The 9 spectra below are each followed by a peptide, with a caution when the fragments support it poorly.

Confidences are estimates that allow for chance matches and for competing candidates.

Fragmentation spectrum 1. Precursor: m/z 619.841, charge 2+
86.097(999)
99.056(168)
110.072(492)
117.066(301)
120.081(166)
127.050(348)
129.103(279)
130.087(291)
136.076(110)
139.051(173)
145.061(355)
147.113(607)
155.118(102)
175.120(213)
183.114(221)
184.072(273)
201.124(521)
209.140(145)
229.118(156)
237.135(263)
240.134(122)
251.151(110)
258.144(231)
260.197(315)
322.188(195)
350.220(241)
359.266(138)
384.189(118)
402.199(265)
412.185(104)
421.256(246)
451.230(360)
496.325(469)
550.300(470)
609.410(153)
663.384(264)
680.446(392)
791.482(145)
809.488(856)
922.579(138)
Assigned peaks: 86.097 Imm-L/I; 809.488 y7; 147.113 y1; 201.124 internal N[+0.9840]L-28; 110.072 Imm-H; 496.325 y4; 680.446 y6; 451.230 internal EAIH; 145.061 b2; 127.050 b2-18; 260.197 y2; 117.066 a2; 130.087 y1-17; 129.103 y1-18; 184.072 b3-18; 237.135 internal HV; 421.256 internal AIHV; 350.220 internal IHV; 322.188 internal AIH; 229.118 internal N[+0.9840]L; 609.410 y5; 209.140 internal HV-28; 791.482 y7-18; 922.579 y8; 359.266 y3; 251.151 internal IH; 412.185 b5-18
Suggested sequence: GSGN[+0.9840]LEAIHVIK
Confidence: 98%

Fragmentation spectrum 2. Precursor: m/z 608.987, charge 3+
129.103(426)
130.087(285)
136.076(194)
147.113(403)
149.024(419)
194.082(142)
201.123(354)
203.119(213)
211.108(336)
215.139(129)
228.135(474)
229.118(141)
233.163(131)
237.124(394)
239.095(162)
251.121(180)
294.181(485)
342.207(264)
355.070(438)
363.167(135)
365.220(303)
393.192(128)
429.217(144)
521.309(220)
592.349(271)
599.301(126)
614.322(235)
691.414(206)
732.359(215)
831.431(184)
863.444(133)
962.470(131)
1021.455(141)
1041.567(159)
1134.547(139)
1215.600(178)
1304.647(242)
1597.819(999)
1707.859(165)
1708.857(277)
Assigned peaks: 1597.819 y16; 294.181 y2; 228.135 b2; 129.103 y1-18; 147.113 y1; 211.108 b2-17; 365.220 y3; 130.087 y1-17; 1708.857 y17-17; 592.349 y6; 1304.647 b13; 521.309 y5; 691.414 y7; 1215.600 b12-18; 1707.859 y17-18; 1021.455 b10; 1134.547 b11; 863.444 y17^2+
Suggested sequence: VQGGALEESQLVAGVAFK + a sodium ion in place of a proton (+21.982 Da) (site open)
Confidence: 90%

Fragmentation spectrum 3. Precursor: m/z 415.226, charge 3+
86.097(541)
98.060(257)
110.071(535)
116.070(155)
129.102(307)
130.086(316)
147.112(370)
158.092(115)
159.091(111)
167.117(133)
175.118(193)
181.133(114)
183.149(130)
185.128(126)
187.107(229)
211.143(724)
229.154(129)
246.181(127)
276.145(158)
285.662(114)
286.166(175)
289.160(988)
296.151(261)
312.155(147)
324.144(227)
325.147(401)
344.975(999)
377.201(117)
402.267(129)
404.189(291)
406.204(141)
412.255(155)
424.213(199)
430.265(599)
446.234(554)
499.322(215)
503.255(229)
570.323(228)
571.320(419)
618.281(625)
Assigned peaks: 289.160 y2; 618.281 y5; 430.265 b4; 86.097 Imm-L/I; 404.189 y3; 503.255 y4; 175.118 y1; 412.255 b4-18; 312.155 internal PVD; 402.267 a4; 158.092 y1-17
Suggested sequence: KISTPVDVN[+0.9840]NR
Confidence: 95%

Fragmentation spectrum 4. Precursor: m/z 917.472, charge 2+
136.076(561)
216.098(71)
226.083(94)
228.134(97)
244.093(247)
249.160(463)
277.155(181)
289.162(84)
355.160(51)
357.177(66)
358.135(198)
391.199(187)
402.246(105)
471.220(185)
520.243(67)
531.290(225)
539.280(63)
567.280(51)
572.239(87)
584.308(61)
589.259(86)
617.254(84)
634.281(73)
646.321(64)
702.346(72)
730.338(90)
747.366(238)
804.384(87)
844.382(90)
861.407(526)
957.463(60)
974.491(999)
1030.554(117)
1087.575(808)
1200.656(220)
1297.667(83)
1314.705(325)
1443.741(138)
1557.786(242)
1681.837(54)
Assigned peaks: -
Suggested sequence: no reliable match

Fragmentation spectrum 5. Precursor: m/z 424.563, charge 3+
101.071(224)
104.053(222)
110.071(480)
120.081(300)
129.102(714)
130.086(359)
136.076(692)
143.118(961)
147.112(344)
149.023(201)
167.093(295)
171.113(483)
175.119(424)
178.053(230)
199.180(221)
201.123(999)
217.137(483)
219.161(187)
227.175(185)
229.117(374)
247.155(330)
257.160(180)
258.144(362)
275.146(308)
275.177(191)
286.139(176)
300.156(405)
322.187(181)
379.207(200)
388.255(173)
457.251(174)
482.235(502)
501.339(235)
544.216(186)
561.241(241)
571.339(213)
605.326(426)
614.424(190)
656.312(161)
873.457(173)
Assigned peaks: 143.118 a2; 129.102 y1-18; 136.076 Imm-Y; 171.113 b2; 110.071 Imm-H; 300.156 internal ADI; 258.144 a3; 130.086 y1-17; 147.112 y1; 379.207 internal ALH[+57.0215]; 286.139 b3; 873.457 y7
Suggested sequence: VADIALH[+57.0215]YANK
Confidence: 35%

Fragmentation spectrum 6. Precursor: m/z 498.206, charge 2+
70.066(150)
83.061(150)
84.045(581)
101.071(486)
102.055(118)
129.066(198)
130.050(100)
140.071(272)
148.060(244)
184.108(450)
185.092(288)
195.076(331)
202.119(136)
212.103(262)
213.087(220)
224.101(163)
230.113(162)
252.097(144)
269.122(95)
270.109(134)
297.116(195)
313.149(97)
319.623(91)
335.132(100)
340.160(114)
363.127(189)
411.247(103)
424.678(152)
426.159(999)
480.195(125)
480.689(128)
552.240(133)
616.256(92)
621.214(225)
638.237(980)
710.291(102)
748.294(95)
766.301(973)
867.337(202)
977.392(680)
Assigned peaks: 426.159 y4; 638.237 y6; 766.301 y8; 84.045 Imm-Q-17; 101.071 a1; 212.103 b2-18; 621.214 y6-17; 213.087 b2-17; 867.337 y9; 129.066 internal GA; 230.113 b2; 70.066 Imm-P; 202.119 a2; 270.109 b3-17; 552.240 b6-18; 340.160 b4-18; 269.122 b3-18; 748.294 y8-18
Suggested sequence: QTGAPDAGQE + a sodium ion in place of a proton (+21.982 Da) (site open)
Confidence: 40%

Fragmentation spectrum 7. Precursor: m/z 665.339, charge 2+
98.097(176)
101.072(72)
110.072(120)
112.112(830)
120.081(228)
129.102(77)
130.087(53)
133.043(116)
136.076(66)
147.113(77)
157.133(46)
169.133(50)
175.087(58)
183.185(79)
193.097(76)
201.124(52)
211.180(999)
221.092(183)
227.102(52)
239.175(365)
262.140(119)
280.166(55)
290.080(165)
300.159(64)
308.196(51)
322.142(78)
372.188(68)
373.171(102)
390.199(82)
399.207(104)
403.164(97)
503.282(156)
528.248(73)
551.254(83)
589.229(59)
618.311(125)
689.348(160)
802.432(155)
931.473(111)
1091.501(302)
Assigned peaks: 211.180 a2; 239.175 b2; 1091.501 y9; 98.097 a1; 290.080 internal C[+57.0215]E; 689.348 y6; 503.282 y4; 802.432 y7; 618.311 y5; 262.140 y2; 133.043 Imm-C(cam); 931.473 y8; 399.207 b3; 373.171 y3-17; 403.164 internal LC[+57.0215]E; 390.199 y3; 129.102 y1-18; 147.113 y1; 528.248 b4; 101.072 Imm-Q; 372.188 y3-18; 130.087 y1-17
Suggested sequence: [+26.0157]-VLC[+57.0215]ELADLQDK
Confidence: 85%

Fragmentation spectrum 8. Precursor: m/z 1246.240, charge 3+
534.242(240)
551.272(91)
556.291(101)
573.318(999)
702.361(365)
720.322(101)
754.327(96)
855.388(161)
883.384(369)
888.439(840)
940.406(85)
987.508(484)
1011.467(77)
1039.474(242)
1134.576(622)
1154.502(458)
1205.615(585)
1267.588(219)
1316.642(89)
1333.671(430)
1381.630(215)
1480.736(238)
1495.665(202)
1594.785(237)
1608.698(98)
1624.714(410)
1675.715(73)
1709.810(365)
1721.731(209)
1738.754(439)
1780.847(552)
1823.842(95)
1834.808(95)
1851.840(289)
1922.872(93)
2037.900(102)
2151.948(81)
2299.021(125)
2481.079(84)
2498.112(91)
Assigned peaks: 573.318 y5; 888.439 y7; 1134.576 y9; 1205.615 y10; 1780.847 y15; 987.508 y8; 1333.671 y11; 1709.810 y14; 702.361 y6; 1480.736 y12; 1594.785 y13; 556.291 y5-17; 1316.642 y11-17
Suggested sequence: H[+57.0215]AQGGMWYGVDINNENIADNFQAFVWEPAMVR
Confidence: 10%
Lower-ranked matches: HAQGGMWYGVD[+57.0215]INNENIADNFQAFVWEPAMVR (prob. 10%); HAQGGM[+57.0215]WYGVDINNENIADNFQAFVWEPAMVR (prob. 10%); HAQGGMWYGVDINNE[+57.0215]NIADNFQAFVWEPAMVR (prob. 5%)

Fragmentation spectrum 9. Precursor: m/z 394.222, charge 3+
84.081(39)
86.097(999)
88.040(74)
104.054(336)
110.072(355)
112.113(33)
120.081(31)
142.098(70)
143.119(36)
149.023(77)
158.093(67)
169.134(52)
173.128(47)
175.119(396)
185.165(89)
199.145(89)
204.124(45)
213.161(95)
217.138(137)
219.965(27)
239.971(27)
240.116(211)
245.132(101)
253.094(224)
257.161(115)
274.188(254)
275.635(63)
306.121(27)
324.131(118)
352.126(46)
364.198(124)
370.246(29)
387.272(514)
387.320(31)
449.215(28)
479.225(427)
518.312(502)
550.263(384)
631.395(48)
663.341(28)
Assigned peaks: 86.097 Imm-L/I; 387.272 y3; 518.312 y4; 479.225 b4; 175.119 y1; 550.263 b5; 110.072 Imm-H; 104.054 Imm-M; 274.188 y2; 253.094 internal HD; 240.116 b4^2+; 217.138 internal IM-28; 364.198 b3; 324.131 internal HDA; 257.161 y2-17; 245.132 internal IM; 213.161 internal IV; 199.145 a2; 185.165 internal IV-28; 88.040 Imm-D; 158.093 y1-17; 275.635 b5^2+; 631.395 y5; 370.246 y3-17; 663.341 b6
Suggested sequence: [+26.0157]-SLHDAIMIVR
Confidence: 85%

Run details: The sample was prepared from Mus musculus. The study identifies proteins that interact with PDCD5 in mouse testis. PDCD5 was immunoprecipitated from wild type mouse testis and the co-purified proteins were identified by LC-MS/MS. The proteins had been digested by trypsin. The experiment used Q Exactive Plus as its mass spectrometer. Peaks come from MaxQuant's processed lists, in which most multiply charged fragments are given as 1+.